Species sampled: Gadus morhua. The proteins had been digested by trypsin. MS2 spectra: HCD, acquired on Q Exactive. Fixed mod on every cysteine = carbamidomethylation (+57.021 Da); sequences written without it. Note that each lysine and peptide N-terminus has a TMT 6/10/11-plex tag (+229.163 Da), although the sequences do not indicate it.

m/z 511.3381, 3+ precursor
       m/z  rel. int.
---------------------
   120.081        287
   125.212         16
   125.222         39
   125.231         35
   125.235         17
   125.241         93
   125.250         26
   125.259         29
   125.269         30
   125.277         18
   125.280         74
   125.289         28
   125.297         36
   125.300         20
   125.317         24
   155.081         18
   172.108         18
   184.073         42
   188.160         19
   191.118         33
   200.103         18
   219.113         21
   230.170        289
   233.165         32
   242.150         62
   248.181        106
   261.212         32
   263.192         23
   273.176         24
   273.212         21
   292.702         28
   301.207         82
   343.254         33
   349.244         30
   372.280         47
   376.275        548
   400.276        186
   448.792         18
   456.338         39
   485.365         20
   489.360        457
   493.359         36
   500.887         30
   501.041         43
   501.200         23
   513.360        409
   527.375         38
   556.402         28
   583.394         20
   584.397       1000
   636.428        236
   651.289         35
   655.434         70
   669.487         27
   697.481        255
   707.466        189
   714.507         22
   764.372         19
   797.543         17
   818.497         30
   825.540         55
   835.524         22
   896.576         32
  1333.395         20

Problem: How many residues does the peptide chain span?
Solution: Peptide length = 10 residues.

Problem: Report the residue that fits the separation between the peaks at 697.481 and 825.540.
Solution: The gap is 128.059, which matches glutamine (Q), residue mass 128.059.

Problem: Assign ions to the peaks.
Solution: 584.397 b4 | 376.275 y1 | 489.360 y2 | 513.360 b3 | 230.170 tag ion | 120.081 immonium F | 697.481 b5 | 636.428 y3 | 707.466 y4 | 400.276 b2 | 301.207 b1 | 242.150 internal-LQ | 825.540 b6 | 372.280 a2 | 191.118 internal-AF-CO | 896.576 b7 | 818.497 y5-NH3 | 556.402 a4 | 669.487 a5 | 835.524 y5 | 219.113 internal-AF | 273.212 a1 | 485.365 a3 | 172.108 internal-QA-CO | 200.103 internal-QA | 797.543 a6

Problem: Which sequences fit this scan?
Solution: AVLALQAFLK
Confidence: almost certain, 99%

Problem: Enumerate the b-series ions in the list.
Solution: b1, b2, b3, b4, b5, b6 and b7.

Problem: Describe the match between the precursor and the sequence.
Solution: Since the calculated m/z is 511.3374, the error works out to +1.4 ppm.

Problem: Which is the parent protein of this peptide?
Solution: Ribosomal L1 domain-containing protein 1 (rsl1d1, A0A8C5F7V4), residues 18 to 27.